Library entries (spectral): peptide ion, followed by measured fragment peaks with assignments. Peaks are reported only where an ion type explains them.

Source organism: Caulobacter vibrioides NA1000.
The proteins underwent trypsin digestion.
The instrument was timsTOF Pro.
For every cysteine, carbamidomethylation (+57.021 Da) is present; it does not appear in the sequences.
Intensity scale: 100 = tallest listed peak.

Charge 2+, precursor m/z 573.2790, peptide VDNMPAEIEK
276.151	3	y2
311.138	2	b3-H2O
329.144	35	b3
389.239	6	y3
411.223	3	internal PAEI
460.183	4	b4
518.282	3	y4
540.263	8	internal PAEIE
589.318	7	y5
668.365	4	y6-H2O
686.370	100	y6
817.410	15	y7
914.423	4	y8-NH3
931.458	18	y8
1046.480	20	y9
1145.545	3	prec
Assignment confidence: 99%

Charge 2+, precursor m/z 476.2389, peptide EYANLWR
265.116	33	a2
344.167	9	y2-NH3
346.139	3	b3-H2O
361.196	8	y2
474.280	36	y3
571.295	29	y4-NH3
573.266	6	b5-H2O
588.324	40	y4
642.340	23	y5-NH3
659.362	100	y5
822.426	6	y6
Assignment confidence: 99%

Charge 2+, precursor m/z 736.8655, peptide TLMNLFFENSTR
215.139	7	b2
246.089	8	internal MN
359.176	6	internal LMN
363.203	6	y3
460.226	33	b4
477.241	14	y4
545.309	18	a5
555.296	14	b5-H2O
556.279	24	b5-NH3
573.304	43	b5
588.262	7	y5-H2O
606.287	22	y5
629.789	18	y10++
702.355	16	b6-H2O
753.354	62	y6
867.434	6	b7
900.423	100	y7
1013.509	12	y8
1127.550	14	y9
1258.584	23	y10
Assignment confidence: 99%

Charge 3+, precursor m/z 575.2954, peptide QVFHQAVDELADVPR
245.078	7	internal DE
255.145	6	y2-NH3
320.665	6	b5++
371.241	31	y3
486.267	67	y4
518.742	12	b9-H2O++
527.754	10	b9++
557.304	100	y5
569.290	20	prec-H2O+++
623.297	6	b5-NH3
670.387	15	y6
694.334	15	b6-NH3
711.362	13	b6
793.387	13	b7-NH3
896.445	6	y8-H2O
907.440	24	b8-H2O
914.457	28	y8
925.444	12	b8
1026.501	25	a9
1036.481	46	b9-H2O
1037.469	14	b9-NH3
1054.490	24	b9
Assignment confidence: 99%

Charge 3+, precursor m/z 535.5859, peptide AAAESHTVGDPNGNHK
425.180	7	internal AESH
455.237	10	y4
520.226	6	internal PNGNH
569.279	18	y5
631.797	11	y12++
649.311	12	y6-NH3
666.331	89	y6
668.302	9	b7
838.380	34	y8
937.450	10	y9
939.419	20	b10
1038.495	19	y10
1157.542	10	y11-H2O
1175.559	15	y11
1244.577	10	y12-H2O
1373.612	12	y13-H2O
1391.634	26	y13
1444.651	27	y14-H2O
1462.670	100	y14
1515.690	13	y15-H2O
1533.704	36	y15
Assignment confidence: 99%